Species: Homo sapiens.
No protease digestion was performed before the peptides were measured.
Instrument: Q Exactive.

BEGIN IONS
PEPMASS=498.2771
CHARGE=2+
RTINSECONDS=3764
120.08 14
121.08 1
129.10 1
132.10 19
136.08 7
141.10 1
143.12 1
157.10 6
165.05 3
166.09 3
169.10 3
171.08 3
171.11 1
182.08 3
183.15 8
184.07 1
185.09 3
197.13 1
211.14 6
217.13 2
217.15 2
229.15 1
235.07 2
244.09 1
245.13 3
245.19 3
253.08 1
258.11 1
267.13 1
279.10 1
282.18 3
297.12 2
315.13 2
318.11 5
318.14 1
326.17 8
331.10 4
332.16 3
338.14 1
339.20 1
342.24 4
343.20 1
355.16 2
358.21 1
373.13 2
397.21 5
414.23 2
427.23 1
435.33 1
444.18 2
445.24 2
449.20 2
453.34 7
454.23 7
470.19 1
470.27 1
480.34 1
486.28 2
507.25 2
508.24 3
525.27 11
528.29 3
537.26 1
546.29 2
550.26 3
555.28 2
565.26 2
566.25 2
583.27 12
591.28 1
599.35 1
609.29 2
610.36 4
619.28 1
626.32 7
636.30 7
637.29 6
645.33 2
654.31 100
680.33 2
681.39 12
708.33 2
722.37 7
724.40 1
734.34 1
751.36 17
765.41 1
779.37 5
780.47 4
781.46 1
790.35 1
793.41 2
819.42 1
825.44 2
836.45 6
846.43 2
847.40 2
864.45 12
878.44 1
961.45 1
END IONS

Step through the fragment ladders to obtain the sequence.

The precursor sits at m/z 498.2771 with charge 2+, so the neutral mass is 994.540 Da.

y series read C-terminus first; origin at water plus a proton (19.018):
y1 132.10: +113.08 = L/I
y2 245.19: +113.09 = L/I
y3 342.24: +97.05 = P
Spacing between the final y ion and MH+: 653.31 = a stretch of undetermined residues

b series, N-terminal end first, starting from the mass of a proton (1.007):
b2 169.10: +168.09 = a gap that could be A + P
b3 282.18: +113.08 = L/I
b4 397.21: +115.03 = D
b5 525.27: +128.06 = Q
b6 654.31: +129.04 = E
b7 751.36: +97.05 = P
b8 864.45: +113.09 = L/I
The gap from the last b ion to the whole peptide (MH+, less water) is 113.09, which corresponds to L/I

Sequence with mass gaps: {168.09}LDQEPLL. L stands for leucine or isoleucine, which have the same mass.

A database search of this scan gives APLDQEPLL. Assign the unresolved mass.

- AP: calculated 168.090, observed 168.09
Whole peptide: calculated 994.534 Da, measured 994.540.

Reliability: 99%
Explained peaks: 654.31 b6; 132.10 y1; 751.36 b7; 864.45 b8; 583.27 internal PLDQE; 525.27 b5; 326.17 internal PLD; 183.15 internal PL-28; 626.32 a6; 636.30 b6-18; 454.23 internal PLDQ; 836.45 a8; 637.29 b6-17; 211.14 internal PL; 397.21 b4; 342.24 y3; 282.18 b3; 508.24 b5-17; 169.10 b2; 245.19 y2; 507.25 b5-18; 680.33 internal PLDQEP; 373.13 internal DQE; 355.16 internal QEP; 141.10 a2; 244.09 internal DQ; 734.34 b7-17; 258.11 internal QE; 470.19 internal DQEP